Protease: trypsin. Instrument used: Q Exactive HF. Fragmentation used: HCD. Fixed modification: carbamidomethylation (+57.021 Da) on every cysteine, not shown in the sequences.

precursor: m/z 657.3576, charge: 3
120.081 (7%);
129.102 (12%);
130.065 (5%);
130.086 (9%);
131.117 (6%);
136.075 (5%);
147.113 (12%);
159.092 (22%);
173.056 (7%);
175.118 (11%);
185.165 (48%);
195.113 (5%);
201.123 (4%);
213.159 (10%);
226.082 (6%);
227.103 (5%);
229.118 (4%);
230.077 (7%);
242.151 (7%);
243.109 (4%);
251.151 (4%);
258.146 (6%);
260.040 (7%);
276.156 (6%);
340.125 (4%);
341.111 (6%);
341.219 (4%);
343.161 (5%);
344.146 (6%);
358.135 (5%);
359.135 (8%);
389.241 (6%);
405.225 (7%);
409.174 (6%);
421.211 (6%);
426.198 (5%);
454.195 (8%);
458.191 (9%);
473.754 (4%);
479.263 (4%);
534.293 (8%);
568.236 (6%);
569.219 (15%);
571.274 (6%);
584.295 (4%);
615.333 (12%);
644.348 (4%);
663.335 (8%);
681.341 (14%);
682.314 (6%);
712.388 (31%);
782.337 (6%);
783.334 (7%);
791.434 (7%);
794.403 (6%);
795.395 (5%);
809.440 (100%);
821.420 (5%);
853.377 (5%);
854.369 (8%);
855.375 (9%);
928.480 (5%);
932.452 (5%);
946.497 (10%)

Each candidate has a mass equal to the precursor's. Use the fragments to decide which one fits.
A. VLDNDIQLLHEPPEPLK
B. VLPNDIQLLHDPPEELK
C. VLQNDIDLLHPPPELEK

Answer: C
Totals of matched b and y ions: 6 for A, 5 for B and 12 for C.

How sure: 0.99
Peak labels:
809.44  y7
185.17  a2
712.39  y6
615.33  y5
147.11  y1
129.10  y1-H2O
213.16  b2
946.50  y8
458.19  int NDID
130.09  y1-NH3
534.29  int PPPEL
663.34  int PPPELE
405.23  y7++
242.15  int LQ
791.43  y7-H2O
230.08  int ND
421.21  int PPPE
258.15  y2-H2O
389.24  y3
276.16  y2
344.15  int DID
358.14  int QND
928.48  y8-H2O
195.11  int PP
227.10  int PE
343.16  int NDI
479.26  int DLLH
473.75  y8++
251.15  int LH
243.11  int QN
644.35  y11++
229.12  int DI
201.12  int DI-CO
341.22  b3